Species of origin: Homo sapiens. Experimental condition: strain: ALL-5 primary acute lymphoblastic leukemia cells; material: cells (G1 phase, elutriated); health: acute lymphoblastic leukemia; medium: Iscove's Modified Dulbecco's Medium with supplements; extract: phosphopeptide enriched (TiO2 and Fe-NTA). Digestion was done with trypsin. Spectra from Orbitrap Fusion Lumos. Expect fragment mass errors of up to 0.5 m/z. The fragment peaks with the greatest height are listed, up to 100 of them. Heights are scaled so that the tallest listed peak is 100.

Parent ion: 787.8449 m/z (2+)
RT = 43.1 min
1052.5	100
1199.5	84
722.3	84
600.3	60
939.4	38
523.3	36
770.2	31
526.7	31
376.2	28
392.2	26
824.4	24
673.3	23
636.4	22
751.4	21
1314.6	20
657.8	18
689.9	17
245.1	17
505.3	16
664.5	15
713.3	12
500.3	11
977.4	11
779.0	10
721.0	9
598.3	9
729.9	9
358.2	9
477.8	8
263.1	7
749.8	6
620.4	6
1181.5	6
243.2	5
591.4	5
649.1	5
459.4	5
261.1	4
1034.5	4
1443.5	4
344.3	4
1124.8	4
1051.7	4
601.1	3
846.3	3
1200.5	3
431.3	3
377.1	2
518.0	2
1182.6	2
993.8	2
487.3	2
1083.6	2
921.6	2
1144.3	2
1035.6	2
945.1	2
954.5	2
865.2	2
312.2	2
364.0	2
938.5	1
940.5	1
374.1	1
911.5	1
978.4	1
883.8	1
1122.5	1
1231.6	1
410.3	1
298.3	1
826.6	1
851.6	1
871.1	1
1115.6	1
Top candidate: [TMT6plex]-NSS[Phospho]PEDLFDEI
Confidence in the match: 98%
Modifications: a TMT 6/10/11-plex tag on the N-terminus and phosphorylation on S3
Calculated monoisotopic mass: 1573.6752 Da
Precursor error: +0.0 ppm
Share of listed intensity explained: 52%
Protein: DNA repair protein XRCC4 (XRCC4, Q13426)
Residues: 326-336
Measured neutral mass: 1573.675 Da
Residues the ladder does not order: P4-E5
Fragment assignments: 261.1 -> y2 | 376.2 -> y3 | 523.3 -> y4 | 636.4 -> y5 | 751.4 -> y6 | 977.4 -> y8 | 344.3 -> b1 | 431.3 -> b2 | 598.3 -> b3 | 824.4 -> b5 | 939.4 -> b6 | 1052.5 -> b7 | 1199.5 -> b8 | 1314.6 -> b9 | 1443.5 -> b10 | 243.2 -> y2-H2O | 358.2 -> y3-H2O | 505.3 -> y4-H2O | 500.3 -> b3-H3PO4 | 954.5 -> b7-H3PO4 | 1034.5 -> b7-H2O | 1181.5 -> b8-H2O | 779.0 -> precursor-H2O^2 | 377.1 -> y3 13C | 940.5 -> b6 13C | 978.4 -> y8 13C | 1035.6 -> b7-H2O 13C | 1200.5 -> b8 13C